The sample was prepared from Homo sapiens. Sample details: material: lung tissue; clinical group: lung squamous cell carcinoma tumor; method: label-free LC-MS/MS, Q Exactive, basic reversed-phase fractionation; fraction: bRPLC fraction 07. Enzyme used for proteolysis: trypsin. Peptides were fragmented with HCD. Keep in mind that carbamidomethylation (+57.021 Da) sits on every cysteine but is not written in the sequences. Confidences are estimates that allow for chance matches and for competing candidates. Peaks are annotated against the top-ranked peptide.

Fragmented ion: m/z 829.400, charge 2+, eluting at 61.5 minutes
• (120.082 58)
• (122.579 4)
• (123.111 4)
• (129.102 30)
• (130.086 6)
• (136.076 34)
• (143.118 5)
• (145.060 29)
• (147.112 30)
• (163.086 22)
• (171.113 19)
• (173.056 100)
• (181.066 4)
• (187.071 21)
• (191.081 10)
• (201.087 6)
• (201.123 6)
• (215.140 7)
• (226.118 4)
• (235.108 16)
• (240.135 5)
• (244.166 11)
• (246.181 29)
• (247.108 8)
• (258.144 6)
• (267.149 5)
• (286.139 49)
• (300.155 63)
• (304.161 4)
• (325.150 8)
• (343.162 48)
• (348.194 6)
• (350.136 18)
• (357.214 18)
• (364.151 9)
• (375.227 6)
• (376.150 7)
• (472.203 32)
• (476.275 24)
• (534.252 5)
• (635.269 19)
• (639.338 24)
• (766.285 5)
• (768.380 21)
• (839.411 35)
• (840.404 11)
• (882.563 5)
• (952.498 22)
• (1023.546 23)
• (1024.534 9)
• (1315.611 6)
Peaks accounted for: 147.112 is y1 +K, 246.181 is y2 +V, 375.227 is y3 +E, 476.275 is y4 +T, 639.338 is y5 +Y, 768.380 is y6 +E, 839.411 is y7 +A, 952.498 is y8 +L, 1023.546 is y9 +A, 173.056 is b1 +(carb)-E, 286.139 is b2 +L, 343.162 is b3 +G, 472.203 is b4 +E, 635.269 is b5 +Y, 129.102 is y1-H2O, 130.086 is y1-NH3, 357.214 is y3-H2O, 325.150 is b3-H2O, 145.060 is a1, 258.144 is a2, 143.118 is internal-LG-CO, 171.113 is internal-LG, 187.071 is internal-GE, 201.087 is internal-AE, 235.108 is internal-YA, 300.155 is internal-LGE, 348.194 is internal-YAL, 350.136 is internal-GEY, 364.151 is internal-EYA, 136.076 is imm Y
Sequence: (carb)-ELGEYALAEYTEVK
P(correct): 0.99
PTMs: carbamylation on the N-terminus
Formula: C74H112N16O27
Intensity explained: 79%
Backbone bonds with an ion: 13 of 13
Organism: Homo sapiens
Measured neutral mass: 1656.785 Da
Stretches of unproven order: none